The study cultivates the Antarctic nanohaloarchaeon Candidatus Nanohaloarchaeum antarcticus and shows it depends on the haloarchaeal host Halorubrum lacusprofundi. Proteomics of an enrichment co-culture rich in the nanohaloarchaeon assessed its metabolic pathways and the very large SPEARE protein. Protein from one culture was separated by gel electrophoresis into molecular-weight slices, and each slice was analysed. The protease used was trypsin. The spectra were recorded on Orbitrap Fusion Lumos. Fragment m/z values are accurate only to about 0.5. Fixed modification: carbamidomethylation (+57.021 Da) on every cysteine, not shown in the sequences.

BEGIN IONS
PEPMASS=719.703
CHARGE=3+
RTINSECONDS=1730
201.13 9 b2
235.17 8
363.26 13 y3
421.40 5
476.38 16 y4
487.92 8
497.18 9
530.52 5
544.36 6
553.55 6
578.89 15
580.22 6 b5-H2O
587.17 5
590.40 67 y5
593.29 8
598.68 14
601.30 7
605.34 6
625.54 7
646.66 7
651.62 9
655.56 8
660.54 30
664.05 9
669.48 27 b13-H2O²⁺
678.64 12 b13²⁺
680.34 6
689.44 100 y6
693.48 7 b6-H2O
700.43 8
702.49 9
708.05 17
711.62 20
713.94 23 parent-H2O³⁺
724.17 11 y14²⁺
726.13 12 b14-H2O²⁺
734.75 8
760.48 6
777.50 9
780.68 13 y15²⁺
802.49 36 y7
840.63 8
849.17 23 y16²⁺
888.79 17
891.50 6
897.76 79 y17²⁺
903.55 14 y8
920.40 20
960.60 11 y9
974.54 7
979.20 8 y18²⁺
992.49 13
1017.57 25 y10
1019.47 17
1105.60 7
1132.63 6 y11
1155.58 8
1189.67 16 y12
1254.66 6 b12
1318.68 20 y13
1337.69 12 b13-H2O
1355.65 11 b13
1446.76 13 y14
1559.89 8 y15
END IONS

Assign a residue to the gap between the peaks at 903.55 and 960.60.
A residue mass of 57.02, that of glycine (G), matches the observed gap of 57.05.

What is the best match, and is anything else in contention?
EAYPHLKEGDGGTIVNITSR
Estimated confidence: near certain, 99%

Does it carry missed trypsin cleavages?
Count: 1. Location: after K7.

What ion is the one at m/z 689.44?
m/z 689.44 corresponds to y6, i.e. the last 6 residues (VNITSR), charge 1+.

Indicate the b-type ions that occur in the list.
b2, b12 and b13.